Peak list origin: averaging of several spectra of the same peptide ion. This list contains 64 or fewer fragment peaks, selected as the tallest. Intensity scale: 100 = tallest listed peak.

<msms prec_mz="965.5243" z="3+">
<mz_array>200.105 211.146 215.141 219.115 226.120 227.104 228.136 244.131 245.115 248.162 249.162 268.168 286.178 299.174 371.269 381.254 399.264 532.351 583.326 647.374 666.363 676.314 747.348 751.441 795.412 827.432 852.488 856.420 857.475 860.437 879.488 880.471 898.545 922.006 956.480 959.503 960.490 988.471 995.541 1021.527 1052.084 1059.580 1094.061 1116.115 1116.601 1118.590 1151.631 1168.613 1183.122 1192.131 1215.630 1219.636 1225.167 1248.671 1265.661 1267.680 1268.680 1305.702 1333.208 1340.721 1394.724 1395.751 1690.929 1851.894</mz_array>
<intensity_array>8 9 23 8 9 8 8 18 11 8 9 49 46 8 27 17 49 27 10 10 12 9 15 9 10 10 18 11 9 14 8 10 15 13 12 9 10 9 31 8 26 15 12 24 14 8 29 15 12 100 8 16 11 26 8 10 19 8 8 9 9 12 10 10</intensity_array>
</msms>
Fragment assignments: 211.15: LP internal, 215.14: b2, 226.12: ATA-H2O internal, 244.13: ATA internal, 268.17: b3-H2O, 286.18: b3, 371.27: a4, 381.25: b4-H2O, 399.26: b4, 532.35: y5, 647.37: y6, 1021.53: y10, 1094.06: y20²⁺, 1168.61: y11, 1183.12: y22-H2O²⁺, 1192.13: y22²⁺, 1248.67: y23²⁺, 1267.68: y12, 1340.72: y25²⁺
ID: ITAILPVTEFEEGVKVFMATAN(deam)GTVKK (confidence 90%)
Elemental formula: C132H216N30O40S
Calculated monoisotopic mass: 2893.5511 Da
Cleavages seen: 10 of 26
From protein: DNA gyrase subunit A (gyrA, P0AES4)
Position in protein: 631-657
Species: Escherichia coli
Order taken from the database: I1-T2, P6-V7, T8-K15, M18-A21, G23-K27

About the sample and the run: Species of origin: Escherichia coli. Fragmentation = HCD.